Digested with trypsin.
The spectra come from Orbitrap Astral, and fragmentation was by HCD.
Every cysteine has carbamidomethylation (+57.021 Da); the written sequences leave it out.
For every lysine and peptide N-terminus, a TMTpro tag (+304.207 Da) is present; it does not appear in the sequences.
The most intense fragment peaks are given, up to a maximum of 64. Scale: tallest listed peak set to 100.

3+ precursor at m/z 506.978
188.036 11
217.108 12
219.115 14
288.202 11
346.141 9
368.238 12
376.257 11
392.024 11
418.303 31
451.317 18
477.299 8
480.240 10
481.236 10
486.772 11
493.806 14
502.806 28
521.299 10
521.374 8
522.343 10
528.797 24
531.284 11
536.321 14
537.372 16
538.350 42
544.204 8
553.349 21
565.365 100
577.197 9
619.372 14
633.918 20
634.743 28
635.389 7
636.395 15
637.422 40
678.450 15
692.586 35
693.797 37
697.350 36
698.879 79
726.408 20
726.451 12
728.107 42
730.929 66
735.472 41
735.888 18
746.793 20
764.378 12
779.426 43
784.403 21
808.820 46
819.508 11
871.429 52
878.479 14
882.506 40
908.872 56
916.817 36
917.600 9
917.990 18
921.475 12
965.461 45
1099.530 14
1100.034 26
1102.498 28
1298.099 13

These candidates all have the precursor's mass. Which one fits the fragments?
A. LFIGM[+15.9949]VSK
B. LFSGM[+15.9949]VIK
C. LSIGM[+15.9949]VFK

A, which is LFIGM[+15.9949]VSK. Number of matched b and y ions: 8 for A, 3 for B and 2 for C.

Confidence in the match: 0.99
Annotated peaks: 418.303 -> b1 | 451.317 -> y1 | 537.372 -> a2 | 538.350 -> y2 | 565.365 -> b2 | 637.422 -> y3 | 678.450 -> b3 | 735.472 -> b4 | 882.506 -> b5